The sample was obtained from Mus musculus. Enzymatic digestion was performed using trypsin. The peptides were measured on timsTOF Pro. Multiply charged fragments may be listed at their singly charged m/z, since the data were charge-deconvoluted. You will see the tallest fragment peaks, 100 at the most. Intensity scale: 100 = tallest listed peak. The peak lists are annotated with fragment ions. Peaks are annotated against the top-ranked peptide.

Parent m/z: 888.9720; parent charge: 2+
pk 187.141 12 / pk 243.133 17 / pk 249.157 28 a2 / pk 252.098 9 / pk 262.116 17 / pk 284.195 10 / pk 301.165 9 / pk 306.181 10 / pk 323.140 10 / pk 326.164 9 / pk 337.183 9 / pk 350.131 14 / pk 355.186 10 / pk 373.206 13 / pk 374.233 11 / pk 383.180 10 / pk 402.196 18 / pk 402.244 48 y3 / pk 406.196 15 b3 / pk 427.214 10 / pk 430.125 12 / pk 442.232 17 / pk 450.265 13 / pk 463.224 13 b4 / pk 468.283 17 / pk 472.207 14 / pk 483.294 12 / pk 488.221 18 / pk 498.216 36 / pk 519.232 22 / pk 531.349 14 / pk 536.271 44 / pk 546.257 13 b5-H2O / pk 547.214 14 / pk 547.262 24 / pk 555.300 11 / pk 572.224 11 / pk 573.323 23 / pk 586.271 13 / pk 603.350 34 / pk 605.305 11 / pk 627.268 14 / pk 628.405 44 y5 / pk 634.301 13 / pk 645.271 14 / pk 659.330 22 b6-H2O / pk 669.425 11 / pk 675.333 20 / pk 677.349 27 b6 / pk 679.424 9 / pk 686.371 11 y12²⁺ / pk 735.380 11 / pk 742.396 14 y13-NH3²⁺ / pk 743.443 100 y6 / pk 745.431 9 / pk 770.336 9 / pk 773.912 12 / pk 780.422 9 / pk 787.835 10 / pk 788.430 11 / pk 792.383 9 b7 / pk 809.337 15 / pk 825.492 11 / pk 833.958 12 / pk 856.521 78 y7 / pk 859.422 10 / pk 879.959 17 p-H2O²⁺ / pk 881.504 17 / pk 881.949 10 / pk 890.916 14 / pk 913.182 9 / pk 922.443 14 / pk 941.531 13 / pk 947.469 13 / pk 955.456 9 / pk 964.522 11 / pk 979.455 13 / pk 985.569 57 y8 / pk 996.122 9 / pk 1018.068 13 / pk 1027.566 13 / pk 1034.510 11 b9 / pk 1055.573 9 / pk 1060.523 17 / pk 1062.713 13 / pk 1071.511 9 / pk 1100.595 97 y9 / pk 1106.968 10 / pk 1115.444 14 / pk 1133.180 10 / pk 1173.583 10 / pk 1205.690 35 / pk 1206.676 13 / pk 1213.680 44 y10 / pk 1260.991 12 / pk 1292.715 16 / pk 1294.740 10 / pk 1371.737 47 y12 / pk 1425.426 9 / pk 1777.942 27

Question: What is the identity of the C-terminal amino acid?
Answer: R = arginine.

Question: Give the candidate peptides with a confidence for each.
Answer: YLEGTLDEIDIINLR
Est. probability: 99%

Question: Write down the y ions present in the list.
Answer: y3, y5, y6, y7, y8, y9, y10 and y12.